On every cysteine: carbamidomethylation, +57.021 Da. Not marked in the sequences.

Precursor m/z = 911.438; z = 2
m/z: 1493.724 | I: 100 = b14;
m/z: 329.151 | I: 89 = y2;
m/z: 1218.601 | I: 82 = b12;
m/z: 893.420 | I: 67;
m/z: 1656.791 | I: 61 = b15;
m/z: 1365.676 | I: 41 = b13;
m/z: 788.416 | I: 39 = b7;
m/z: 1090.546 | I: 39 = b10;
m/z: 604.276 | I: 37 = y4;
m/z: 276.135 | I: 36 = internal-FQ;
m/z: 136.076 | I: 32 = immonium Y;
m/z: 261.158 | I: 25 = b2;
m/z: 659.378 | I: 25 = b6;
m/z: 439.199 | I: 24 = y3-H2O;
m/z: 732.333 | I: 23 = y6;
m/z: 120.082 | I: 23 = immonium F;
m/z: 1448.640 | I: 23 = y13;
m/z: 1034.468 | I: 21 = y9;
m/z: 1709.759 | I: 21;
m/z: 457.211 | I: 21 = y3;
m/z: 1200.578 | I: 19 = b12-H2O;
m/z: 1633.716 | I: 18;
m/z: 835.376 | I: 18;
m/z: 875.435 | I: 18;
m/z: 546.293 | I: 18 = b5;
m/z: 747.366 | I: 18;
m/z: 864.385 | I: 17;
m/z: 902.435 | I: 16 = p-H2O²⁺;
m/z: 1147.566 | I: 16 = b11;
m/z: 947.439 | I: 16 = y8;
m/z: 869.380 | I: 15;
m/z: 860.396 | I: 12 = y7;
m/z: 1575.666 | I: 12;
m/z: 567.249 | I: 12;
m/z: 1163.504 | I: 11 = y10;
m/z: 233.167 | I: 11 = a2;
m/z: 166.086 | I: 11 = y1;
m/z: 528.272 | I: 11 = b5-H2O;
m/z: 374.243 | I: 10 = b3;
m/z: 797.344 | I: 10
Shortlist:
1. FLIGDIESSQGAFQYF (prob. 99%)
Monoisotopic mass: 1820.8621 Da
Explained intensity: 80%
Backbone bonds with an ion: 13 of 15
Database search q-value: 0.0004
Precursor neutral mass: 1820.861 Da
Order not fixed by the main ion series: F1-L2, G4-D5

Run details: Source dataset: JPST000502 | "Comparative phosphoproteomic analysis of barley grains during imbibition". Embryos from imbibed half-grains were extracted in 8 M urea, digested with Lys-C and trypsin, and SDB-XC desalted. Phosphopeptides were enriched by HAMMOC titania tips and analysed by LC-MS/MS on a TripleTOF 5600. Conditions of this sample: organism: Hordeum vulgare; strain: Golden Promise; material: embryo; extract: phosphopeptide enrichment (HAMMOC, titania). Digestion protease: trypsin. Recorded on TripleTOF 5600.